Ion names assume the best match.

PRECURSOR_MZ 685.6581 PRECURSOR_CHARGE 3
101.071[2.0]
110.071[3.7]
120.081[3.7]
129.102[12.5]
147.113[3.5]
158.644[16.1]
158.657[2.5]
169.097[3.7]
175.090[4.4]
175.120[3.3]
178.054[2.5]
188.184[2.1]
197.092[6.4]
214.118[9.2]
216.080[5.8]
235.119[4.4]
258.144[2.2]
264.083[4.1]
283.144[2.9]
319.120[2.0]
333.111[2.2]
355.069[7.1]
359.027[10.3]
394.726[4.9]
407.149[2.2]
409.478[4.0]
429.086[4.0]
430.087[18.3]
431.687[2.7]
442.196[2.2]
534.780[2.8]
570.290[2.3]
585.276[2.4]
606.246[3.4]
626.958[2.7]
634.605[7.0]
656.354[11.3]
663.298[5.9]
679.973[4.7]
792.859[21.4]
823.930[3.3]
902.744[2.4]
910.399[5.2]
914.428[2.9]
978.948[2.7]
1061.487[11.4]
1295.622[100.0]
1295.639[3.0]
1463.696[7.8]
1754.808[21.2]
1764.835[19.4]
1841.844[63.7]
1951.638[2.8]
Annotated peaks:
ion	m/z
imm H	110.07
imm F	120.08
y1+	175.12
b2-NH3+	197.09
b2+	214.12
int. PH	235.12
int. SGL	258.14
b3-H2O+	283.14
y6+	656.35
prec-NH3+++	679.97
y14++	792.86
y8+	914.43
y9+	1061.49
y11+	1295.62
y16+	1754.81
y17+	1841.84
Best hit: VNSGLSSDPHFEEPGPMVR
Probability: 90%
Mods: none; Formula: C88H135N25O30S; Matched intensity: 59%; Bond coverage: 8 of 18; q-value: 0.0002; Taxon: Homo sapiens; Order not fixed by the main ion series: V1-N2, G4-L5, S6-D8, P9-H10, P14-V18

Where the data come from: Derived from Homo sapiens. Conditions of this sample: strain: HCT116; material: cells; treatment: DSP crosslinking; extract: immunoprecipitation, on-bead tryptic digest. The digest was prepared with trypsin. Measurements were performed with Q Exactive Plus as the instrument. The software merged each recognised isotope cluster into one peak at charge 1.